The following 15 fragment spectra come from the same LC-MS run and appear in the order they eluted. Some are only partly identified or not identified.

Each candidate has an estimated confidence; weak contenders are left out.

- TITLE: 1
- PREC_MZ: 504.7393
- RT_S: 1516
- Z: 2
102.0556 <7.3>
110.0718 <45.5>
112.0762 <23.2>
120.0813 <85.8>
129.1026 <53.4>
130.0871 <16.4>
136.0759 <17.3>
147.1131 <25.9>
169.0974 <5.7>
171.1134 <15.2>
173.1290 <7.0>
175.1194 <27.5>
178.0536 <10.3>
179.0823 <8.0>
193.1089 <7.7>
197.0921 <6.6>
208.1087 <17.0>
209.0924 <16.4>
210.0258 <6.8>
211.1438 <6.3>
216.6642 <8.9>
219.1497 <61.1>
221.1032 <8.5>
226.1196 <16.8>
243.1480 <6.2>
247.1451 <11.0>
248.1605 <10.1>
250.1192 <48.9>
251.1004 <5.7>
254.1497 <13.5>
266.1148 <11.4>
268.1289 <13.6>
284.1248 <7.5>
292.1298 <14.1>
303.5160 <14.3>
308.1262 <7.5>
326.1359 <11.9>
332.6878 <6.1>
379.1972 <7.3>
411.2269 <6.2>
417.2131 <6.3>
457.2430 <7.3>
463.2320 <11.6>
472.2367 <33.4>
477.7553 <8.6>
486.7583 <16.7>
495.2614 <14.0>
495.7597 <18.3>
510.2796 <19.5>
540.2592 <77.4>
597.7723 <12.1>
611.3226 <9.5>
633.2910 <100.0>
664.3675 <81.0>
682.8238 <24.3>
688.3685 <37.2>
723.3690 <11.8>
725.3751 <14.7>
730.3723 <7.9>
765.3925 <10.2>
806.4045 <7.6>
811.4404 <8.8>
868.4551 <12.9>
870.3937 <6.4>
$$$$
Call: HM(ox)YGLNEK at M+1
Certainty: low
Explained peaks:
y1 147.11
y6 723.37
y7 870.39
y1-18 129.10
y1-17 130.09
y7-64 806.40
b2-64 221.10
precursor-64^2 472.24
imm E 102.06
imm H 110.07
imm Y 136.08

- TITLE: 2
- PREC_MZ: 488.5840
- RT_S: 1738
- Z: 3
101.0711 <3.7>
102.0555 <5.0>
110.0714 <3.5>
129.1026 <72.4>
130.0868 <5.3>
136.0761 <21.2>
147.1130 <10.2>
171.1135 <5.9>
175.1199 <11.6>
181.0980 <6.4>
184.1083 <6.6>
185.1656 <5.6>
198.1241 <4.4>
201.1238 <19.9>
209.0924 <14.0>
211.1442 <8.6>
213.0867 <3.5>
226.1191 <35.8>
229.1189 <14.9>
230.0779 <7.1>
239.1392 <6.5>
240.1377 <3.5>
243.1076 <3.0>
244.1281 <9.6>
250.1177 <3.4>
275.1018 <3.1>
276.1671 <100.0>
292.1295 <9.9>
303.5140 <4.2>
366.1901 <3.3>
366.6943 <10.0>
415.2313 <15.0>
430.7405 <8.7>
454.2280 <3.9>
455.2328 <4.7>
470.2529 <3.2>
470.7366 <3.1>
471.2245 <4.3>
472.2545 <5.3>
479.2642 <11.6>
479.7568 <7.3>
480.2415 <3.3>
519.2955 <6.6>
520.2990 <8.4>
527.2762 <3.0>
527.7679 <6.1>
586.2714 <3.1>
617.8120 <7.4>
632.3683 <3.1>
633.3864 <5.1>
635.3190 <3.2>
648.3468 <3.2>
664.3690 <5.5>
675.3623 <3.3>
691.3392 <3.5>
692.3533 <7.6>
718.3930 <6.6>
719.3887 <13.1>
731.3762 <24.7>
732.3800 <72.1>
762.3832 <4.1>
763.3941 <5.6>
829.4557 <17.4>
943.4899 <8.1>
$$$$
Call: VEYQNPGASVKDR at M+1
Certainty: low
Explained peaks:
y1 175.12
y8 829.46
y8^2 415.23
y9 943.49
y9^2 472.25
y11^2 617.81
b2 229.12
y10-18^2 527.28
y10-17^2 527.77
a2 201.12
imm Q 101.07
imm E 102.06
imm Y 136.08

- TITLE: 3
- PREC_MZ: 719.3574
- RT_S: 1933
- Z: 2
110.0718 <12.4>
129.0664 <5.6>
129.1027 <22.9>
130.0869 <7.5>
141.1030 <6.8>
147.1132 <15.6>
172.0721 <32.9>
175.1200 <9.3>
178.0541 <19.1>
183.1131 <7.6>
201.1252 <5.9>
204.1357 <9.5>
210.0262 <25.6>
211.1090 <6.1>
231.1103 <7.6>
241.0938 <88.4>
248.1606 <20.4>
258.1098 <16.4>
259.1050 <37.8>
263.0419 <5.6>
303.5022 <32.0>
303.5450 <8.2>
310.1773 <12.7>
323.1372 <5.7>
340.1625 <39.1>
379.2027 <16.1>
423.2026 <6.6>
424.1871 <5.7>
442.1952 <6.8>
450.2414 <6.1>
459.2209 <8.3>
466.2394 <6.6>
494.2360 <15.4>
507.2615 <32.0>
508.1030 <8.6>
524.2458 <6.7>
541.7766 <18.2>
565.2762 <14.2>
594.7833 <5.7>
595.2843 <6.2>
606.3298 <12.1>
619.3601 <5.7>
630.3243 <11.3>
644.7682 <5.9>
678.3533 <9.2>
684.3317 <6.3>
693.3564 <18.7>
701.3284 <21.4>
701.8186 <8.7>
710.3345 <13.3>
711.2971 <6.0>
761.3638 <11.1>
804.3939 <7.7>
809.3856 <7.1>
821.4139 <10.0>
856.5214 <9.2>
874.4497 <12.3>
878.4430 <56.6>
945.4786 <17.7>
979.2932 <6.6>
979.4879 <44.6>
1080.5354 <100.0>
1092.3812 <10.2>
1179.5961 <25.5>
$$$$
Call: (carb)-AGSVTTGQSVGAMTK
Certainty: fairly high
Explained peaks:
y1 147.11
y2 248.16
y3 379.20
y4 450.24
y5 507.26
y6 606.33
y7 693.36
y8 821.41
y9 878.44
y10 979.49
y11 1080.54
y12 1179.60
b2 172.07
b3 259.11
b5 459.22
y1-18 129.10
y1-17 130.09
y8-17 804.39
b3-18 241.09
b4-18 340.16
a3 231.11
internal GA 129.07
internal VT-18 183.11
internal VT 201.13

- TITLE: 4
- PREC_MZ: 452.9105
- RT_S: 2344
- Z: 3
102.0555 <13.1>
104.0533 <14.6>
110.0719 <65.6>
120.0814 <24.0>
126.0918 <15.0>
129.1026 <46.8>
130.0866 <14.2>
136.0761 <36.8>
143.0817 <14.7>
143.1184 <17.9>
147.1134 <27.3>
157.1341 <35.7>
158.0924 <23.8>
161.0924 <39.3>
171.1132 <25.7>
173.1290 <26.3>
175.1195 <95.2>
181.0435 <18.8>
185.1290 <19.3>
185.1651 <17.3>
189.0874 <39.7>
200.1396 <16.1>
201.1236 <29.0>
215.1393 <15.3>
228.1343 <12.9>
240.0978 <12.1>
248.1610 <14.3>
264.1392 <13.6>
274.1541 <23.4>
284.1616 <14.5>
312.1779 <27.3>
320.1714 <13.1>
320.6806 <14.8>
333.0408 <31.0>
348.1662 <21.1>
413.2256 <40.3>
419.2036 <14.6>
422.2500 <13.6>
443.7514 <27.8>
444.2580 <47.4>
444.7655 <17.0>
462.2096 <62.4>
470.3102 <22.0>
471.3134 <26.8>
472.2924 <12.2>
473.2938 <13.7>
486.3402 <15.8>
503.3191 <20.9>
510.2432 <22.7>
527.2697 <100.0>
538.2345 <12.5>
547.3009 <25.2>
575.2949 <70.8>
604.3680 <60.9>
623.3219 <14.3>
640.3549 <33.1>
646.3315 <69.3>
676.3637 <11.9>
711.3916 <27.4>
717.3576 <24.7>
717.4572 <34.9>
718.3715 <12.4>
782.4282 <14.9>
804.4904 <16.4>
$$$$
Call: IN(-nh3)HNIAALNTHR
Certainty: low
Close rivals: INHN(-nh3)IAALNTHR, very low
These differ only in where the modification sits.
Explained peaks, assuming the first:
y1 175.12
y2 312.18
y3 413.23
y4 527.27
y4^2 264.14
y5 640.35
y5^2 320.68
y6 711.39
y7 782.43
b3 348.17
b4 462.21
b5 575.29
b6 646.33
y1-17 158.09
y4-17 510.24
y5-17 623.32
a3 320.17
a5 547.30
internal AA 143.08
internal IA-28 157.13
internal IA 185.13
internal NI-28 200.14
internal NI 228.13
imm H 110.07

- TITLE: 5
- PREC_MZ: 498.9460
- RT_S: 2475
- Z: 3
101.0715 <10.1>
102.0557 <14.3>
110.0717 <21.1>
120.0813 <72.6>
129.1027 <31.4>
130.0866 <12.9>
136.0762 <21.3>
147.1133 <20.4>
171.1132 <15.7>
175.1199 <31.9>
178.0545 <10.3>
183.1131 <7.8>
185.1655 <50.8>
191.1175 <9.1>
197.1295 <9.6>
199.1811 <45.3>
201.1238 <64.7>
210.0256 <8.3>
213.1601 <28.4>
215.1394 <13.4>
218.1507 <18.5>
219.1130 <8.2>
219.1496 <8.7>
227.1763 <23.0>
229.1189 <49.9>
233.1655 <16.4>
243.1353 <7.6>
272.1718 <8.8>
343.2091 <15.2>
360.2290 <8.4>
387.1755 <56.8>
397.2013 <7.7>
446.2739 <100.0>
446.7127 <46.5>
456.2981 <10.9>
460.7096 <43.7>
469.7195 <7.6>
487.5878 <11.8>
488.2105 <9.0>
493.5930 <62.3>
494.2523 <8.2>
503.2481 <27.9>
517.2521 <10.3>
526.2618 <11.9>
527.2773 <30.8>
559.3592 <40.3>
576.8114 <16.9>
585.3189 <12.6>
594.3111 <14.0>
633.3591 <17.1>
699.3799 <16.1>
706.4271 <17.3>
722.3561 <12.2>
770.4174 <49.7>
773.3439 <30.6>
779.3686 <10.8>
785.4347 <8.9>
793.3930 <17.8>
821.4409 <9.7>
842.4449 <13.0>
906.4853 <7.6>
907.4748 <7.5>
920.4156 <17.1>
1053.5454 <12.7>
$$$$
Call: VEIVFIAHHTEAK at M+1
Certainty: high
Explained peaks:
y1 147.11
y2 218.15
y6 722.36
y7 793.39
y7^2 397.20
y8 906.49
y9 1053.55
y9^2 527.28
y10^2 576.81
y11^2 633.36
b2 229.12
y1-18 129.10
y1-17 130.09
a2 201.12
internal IVF 360.23
imm E 102.06
imm H 110.07
imm F 120.08

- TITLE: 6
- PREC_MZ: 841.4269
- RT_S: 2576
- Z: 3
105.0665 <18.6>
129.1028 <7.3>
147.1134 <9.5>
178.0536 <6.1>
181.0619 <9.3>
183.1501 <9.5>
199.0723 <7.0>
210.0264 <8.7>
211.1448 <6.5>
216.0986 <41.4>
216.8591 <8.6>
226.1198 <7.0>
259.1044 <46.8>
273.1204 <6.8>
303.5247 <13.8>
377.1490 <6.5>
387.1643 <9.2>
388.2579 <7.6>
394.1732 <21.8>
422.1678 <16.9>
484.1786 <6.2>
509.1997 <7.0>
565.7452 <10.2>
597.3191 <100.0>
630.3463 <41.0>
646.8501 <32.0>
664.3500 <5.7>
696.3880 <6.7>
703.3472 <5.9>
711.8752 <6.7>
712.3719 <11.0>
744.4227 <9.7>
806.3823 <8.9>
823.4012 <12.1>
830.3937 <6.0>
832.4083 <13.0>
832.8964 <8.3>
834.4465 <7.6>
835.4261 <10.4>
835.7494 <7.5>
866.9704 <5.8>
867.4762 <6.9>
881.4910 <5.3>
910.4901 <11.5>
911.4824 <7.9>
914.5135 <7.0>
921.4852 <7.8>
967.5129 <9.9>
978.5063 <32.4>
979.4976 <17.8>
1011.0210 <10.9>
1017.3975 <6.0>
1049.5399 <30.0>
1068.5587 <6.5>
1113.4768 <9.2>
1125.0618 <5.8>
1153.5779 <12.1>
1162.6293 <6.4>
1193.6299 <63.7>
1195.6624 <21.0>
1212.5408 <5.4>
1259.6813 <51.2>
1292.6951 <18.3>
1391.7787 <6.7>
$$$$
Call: SQGNNSNSNNLVVPQSHGALDQLK at M+1
Certainty: high
Explained peaks:
y1 147.11
y3 388.26
y7 744.42
y8 881.49
y11 1193.63
y11^2 597.32
y12 1292.70
y12^2 646.85
y13 1391.78
y13^2 696.39
y16^2 866.97
y17^2 910.49
y18^2 967.51
y19^2 1011.02
y21^2 1125.06
y22^2 1153.58
b2 216.10
b3 273.12
b4 387.16
b10 1017.40
y1-18 129.10
b2-17 199.07
b5-17 484.18
b11-17 1113.48
b12-17 1212.54
internal PQ 226.12
y16^2+i 867.48

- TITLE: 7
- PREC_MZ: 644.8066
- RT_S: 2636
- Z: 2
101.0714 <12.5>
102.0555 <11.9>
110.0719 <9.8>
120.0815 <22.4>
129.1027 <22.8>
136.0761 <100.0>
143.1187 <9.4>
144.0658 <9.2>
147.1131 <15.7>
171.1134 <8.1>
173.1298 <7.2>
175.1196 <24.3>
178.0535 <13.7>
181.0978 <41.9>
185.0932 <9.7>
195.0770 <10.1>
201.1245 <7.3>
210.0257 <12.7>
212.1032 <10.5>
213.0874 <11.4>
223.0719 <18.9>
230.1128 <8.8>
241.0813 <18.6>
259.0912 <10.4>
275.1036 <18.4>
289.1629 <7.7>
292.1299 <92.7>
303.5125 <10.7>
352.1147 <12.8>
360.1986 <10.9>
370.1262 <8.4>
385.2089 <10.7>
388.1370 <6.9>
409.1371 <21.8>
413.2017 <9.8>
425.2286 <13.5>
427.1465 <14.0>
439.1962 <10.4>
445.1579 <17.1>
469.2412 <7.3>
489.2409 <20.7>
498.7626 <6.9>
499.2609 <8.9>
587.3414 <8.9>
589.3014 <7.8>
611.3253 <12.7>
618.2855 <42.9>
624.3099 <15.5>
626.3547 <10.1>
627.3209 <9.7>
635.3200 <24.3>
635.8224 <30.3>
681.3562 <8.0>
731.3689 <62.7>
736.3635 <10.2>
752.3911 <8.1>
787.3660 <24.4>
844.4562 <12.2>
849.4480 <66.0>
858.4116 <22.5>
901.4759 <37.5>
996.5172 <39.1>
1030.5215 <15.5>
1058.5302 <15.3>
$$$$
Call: (ac)-ESEGLLEEANR
Certainty: medium
Explained peaks:
y1 175.12
y2 289.16
y3 360.20
y4 489.24
y5 618.29
y6 731.37
y7 844.46
y8 901.48
y9 1030.52
b2 259.09
b3 388.14
b4 445.16
b2-18 241.08
b3-18 370.13
b4-18 427.15
a1 144.07
imm E 102.06

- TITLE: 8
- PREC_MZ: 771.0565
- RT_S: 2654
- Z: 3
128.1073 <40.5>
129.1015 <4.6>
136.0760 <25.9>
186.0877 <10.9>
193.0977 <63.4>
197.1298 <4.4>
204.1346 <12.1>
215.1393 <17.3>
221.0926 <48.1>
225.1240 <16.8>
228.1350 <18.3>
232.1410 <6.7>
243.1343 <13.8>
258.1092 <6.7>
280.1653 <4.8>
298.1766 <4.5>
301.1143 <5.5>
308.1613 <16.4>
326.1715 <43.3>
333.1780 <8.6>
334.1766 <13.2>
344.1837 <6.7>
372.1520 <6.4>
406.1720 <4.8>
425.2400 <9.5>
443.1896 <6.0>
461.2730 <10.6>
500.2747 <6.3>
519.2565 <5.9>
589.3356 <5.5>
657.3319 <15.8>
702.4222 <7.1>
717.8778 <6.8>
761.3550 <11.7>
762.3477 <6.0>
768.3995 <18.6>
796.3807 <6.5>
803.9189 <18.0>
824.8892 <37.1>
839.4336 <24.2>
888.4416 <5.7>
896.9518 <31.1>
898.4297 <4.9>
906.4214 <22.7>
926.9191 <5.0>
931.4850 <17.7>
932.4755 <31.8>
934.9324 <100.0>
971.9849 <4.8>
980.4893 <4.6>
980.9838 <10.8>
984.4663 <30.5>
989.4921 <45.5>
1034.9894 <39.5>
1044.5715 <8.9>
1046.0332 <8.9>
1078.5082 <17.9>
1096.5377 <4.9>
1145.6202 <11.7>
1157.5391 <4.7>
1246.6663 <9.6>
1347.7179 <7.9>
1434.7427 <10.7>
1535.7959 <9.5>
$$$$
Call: unknown

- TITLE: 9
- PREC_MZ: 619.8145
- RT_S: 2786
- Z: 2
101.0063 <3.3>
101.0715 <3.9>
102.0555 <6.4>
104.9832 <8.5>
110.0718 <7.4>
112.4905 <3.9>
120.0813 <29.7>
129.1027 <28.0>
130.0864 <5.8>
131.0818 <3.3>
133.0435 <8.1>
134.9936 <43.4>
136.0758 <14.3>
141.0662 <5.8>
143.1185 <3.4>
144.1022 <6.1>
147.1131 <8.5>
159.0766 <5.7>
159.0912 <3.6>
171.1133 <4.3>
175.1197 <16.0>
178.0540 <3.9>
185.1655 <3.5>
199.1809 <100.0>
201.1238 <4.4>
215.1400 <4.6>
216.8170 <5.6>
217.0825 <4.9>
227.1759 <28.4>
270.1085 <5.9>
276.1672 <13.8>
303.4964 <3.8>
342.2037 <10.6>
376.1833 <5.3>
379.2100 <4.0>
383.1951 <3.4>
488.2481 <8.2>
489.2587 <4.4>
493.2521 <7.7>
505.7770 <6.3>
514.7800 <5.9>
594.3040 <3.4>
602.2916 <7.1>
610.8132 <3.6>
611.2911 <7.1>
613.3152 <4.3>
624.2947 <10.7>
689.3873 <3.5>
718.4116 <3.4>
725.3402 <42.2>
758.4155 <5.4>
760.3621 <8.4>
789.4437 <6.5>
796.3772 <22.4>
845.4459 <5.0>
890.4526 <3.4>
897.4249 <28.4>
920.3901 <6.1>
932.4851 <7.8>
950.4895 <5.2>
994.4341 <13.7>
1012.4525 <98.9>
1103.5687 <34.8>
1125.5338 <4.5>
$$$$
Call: GTEGGFSLINDK at M+1
Certainty: fairly high
Explained peaks:
y1 147.11
y3 376.18
y4 489.26
y6 689.39
y9 950.49
b2 159.08
y1-18 129.10
y1-17 130.09
y9-18 932.49
b2-18 141.07
b3-18 270.11
a2 131.08
imm E 102.06
imm F 120.08

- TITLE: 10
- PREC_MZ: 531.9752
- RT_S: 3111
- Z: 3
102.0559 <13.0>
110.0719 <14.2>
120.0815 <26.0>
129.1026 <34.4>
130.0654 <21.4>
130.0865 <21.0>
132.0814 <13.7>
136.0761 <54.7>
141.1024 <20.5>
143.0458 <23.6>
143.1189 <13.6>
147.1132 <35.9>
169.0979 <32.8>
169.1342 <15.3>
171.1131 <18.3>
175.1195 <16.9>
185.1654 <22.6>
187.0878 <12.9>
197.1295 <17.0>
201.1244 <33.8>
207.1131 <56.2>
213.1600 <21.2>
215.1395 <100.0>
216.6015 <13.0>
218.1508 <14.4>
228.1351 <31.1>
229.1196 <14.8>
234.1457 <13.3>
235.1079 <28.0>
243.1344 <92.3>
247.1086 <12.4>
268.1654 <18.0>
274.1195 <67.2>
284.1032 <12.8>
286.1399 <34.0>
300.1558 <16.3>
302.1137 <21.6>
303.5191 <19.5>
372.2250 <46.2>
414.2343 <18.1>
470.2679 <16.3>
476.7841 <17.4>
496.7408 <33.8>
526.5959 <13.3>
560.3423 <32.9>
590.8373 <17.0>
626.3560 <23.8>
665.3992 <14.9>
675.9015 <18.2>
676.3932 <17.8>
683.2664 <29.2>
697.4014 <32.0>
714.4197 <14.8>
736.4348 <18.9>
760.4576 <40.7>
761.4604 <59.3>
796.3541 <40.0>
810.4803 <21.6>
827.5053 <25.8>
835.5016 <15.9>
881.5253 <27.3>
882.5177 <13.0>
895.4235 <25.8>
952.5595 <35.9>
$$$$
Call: LEVAVRSHDLLVNK at M+1
Certainty: low
Explained peaks:
y1 147.11
y10^2 590.84
y11^2 626.36
y12^2 675.90
b2 243.13
y1-18 129.10
y1-17 130.09
a2 215.14
imm E 102.06
imm H 110.07

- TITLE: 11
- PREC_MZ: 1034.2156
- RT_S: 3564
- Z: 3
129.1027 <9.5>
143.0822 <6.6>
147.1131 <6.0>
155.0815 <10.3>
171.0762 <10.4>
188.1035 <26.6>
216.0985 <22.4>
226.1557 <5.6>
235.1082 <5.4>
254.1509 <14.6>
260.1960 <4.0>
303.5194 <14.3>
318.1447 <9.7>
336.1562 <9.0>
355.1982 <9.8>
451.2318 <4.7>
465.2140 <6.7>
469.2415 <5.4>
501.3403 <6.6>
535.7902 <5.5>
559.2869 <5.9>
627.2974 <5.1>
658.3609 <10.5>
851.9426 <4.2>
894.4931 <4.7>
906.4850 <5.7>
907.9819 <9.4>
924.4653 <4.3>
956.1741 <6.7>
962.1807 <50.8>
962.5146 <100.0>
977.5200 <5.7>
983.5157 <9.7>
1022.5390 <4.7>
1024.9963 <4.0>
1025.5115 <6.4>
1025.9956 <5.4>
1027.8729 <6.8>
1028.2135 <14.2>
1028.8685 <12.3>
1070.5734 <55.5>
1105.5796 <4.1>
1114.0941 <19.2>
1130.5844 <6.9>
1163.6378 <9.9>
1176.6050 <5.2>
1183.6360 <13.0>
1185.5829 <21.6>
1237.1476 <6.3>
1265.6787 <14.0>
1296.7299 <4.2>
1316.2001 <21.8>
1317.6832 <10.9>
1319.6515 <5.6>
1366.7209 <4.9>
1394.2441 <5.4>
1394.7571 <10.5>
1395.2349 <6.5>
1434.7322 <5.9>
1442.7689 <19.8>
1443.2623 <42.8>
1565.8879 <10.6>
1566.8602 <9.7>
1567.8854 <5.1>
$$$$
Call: NTPGVTGFVGSTGSGSKPTALLPEEVDQILK at M+1
Certainty: fairly high
Explained peaks:
y1 147.11
y2 260.20
y4 501.34
y9 1070.57
y9^2 535.79
y11 1296.73
y14 1565.89
y22^2 1114.09
y23^2 1163.64
y25^2 1265.68
y26^2 1316.20
y28^2 1394.24
y29^2 1442.77
y29^3 962.18
b2 216.10
b5 469.24
y1-18 129.10
y22-17^2 1105.58
b5-18 451.23
a2 188.10
precursor-18^3 1027.87
precursor-17^3 1028.21
internal PGV 254.15
internal TPGV 355.20
internal PGVTGF 559.29
y29^3+i 962.51
y28^2+i 1394.76
y29^2+i 1443.26

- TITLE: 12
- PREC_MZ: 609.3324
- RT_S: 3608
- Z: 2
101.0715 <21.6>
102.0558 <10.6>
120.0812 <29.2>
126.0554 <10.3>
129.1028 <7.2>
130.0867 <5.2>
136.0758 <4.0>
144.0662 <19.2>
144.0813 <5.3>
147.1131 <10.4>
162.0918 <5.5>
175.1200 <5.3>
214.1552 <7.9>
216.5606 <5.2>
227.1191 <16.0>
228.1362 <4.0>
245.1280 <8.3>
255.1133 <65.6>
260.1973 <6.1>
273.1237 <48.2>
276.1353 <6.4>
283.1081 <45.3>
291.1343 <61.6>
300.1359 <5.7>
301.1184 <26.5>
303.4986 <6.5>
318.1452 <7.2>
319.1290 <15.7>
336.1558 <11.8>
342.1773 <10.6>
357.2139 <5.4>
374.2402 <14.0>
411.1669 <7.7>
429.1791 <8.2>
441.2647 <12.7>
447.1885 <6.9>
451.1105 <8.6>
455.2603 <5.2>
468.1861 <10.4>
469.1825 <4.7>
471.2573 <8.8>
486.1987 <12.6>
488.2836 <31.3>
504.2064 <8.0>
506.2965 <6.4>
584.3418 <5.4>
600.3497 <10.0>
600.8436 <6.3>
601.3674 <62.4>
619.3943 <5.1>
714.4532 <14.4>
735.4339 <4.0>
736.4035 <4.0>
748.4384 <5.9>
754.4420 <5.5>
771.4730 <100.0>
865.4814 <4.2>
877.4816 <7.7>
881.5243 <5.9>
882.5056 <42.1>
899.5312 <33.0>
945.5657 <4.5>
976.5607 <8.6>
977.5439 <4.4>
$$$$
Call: (ac)-EFQGILNNLK
Certainty: medium
Explained peaks:
y1 147.11
y2 260.20
y3 374.24
y4 488.28
y5 601.37
y6 714.45
y7 771.47
y8 899.53
b2 319.13
b3 447.19
b4 504.21
y1-18 129.10
y1-17 130.09
y3-17 357.21
y4-17 471.26
y5-17 584.34
y7-17 754.44
y8-17 882.51
b2-18 301.12
b3-18 429.18
b4-18 486.20
a1 144.07
a2 291.13
internal LN 228.14
internal FQ 276.14
internal LNN 342.18
internal ILNN 455.26
imm Q 101.07
imm E 102.06
imm F 120.08

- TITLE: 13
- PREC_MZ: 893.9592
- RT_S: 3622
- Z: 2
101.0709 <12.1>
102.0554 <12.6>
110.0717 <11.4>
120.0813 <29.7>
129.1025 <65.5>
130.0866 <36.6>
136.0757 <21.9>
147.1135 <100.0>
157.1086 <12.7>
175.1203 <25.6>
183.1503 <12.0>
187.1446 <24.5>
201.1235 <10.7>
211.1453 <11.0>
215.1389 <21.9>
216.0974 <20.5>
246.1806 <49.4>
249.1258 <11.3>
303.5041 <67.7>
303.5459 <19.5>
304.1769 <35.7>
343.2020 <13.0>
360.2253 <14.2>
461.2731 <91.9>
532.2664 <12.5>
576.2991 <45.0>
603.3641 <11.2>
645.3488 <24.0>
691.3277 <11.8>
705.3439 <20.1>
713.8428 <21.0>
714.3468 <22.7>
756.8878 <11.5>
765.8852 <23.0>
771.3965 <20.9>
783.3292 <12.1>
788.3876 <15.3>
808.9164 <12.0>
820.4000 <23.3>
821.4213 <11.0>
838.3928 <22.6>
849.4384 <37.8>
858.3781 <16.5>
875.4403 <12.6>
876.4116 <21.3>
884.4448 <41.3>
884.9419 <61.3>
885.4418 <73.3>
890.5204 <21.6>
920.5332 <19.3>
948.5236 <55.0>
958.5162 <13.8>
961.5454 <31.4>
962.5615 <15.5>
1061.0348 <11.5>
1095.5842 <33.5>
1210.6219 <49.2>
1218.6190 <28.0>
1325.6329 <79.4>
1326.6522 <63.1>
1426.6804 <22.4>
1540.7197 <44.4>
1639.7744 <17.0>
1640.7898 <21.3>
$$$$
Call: RFPLM(ox)GFVFDEANVK at M+1
Certainty: low
Explained peaks:
y1 147.11
y2 246.18
y3 360.23
b2 304.18
b12 1426.68
b12^2 713.84
b13 1540.72
b14 1639.77
b14^2 820.40
y1-18 129.10
y1-17 130.09
y3-17 343.20
precursor-18^2 884.44
precursor-17^2 884.94
imm E 102.06
imm F 120.08
b12^2+i 714.35
precursor-17^2+i 885.44
b14+i 1640.79

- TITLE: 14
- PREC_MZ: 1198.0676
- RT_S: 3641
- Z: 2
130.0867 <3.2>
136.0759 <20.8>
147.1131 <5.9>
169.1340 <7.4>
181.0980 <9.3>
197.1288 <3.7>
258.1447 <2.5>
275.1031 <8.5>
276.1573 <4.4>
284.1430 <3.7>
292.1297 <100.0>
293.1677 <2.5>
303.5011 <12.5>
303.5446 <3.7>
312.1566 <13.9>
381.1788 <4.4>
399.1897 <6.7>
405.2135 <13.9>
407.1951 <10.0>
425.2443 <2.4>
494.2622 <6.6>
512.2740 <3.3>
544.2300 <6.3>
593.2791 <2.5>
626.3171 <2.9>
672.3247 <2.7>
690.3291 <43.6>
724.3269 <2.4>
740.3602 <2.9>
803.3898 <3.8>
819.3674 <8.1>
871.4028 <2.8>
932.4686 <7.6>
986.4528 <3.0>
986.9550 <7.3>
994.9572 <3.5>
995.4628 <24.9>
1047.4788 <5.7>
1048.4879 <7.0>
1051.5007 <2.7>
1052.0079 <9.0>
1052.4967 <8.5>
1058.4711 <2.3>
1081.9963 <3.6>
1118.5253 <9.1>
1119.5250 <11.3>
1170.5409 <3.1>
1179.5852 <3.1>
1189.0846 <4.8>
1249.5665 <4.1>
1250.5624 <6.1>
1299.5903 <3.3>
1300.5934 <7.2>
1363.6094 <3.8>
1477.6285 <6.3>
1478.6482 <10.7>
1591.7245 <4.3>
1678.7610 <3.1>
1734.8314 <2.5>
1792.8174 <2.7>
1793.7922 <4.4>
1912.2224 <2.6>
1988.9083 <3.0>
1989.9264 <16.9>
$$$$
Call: YQIPIDSINTMADLEPWMEK at M+1
Certainty: fairly high
Explained peaks:
y1 147.11
y2 276.16
y3 407.20
y4 593.28
y5 690.33
y6 819.37
y7 932.47
y8 1047.48
y9 1118.53
y10 1249.57
y17 1989.93
y17^2 995.46
y18^2 1052.01
b2 292.13
b3 405.21
y1-17 130.09
y2-18 258.14
y5-18 672.32
y12-17^2 724.33
y17-18^2 986.45
y17-17^2 986.96
b2-17 275.10
imm Y 136.08
y8+i 1048.49
y9+i 1119.53
y10+i 1250.56

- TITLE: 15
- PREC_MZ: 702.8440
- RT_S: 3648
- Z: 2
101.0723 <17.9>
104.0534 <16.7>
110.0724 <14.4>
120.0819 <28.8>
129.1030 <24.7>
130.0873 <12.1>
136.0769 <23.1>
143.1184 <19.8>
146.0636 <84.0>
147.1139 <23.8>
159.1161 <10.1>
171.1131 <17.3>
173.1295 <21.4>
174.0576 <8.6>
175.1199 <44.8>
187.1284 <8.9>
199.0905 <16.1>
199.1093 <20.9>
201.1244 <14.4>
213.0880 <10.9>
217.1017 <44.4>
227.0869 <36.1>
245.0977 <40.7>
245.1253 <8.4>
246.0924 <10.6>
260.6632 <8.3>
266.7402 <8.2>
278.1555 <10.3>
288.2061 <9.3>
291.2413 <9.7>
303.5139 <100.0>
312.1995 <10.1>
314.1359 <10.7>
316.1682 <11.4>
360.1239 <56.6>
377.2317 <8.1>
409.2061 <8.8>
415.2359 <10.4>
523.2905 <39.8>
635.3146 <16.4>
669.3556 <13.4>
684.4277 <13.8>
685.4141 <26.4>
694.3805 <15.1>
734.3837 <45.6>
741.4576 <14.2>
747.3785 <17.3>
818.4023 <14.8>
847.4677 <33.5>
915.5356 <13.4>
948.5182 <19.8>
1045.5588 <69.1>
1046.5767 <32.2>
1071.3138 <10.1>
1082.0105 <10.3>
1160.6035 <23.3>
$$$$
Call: (ac)-MADPTIVEEVMK
Certainty: fairly high
Explained peaks:
y1 147.11
y2 278.16
y3 377.23
y5 635.31
y6 734.38
y7 847.47
y8 948.52
y9 1045.56
y9^2 523.29
y10 1160.60
b1 174.06
b2 245.10
b3 360.12
y1-18 129.10
y1-17 130.09
y7-18^2 415.24
b2-18 227.09
a1 146.06
a2 217.10
internal PT-28 171.11
internal PT 199.11
internal DP 213.09
internal DPT 314.14
internal PTIVEE 669.36
imm M 104.05

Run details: The sample under study is from Cohnella sp. A xanthan-degrading Cohnella sp. isolate from spoiled food thickener was grown on LB, glucose mineral medium or xanthan mineral medium. Culture supernatant secretomes (three biological replicates per medium) were compared by label-free proteomics to find xanthan-induced enzymes, leading to the xanthanase CspXan9 and its novel CBM66 xanthan-binding module. Sample details: strain: 56 VKM B-36720; genome: JAZDQE000000000; material: culture supernatant (secretome); extract: in-gel tryptic digest. Proteolysis: trypsin. Spectra were recorded on Q Exactive HF using HCD fragmentation.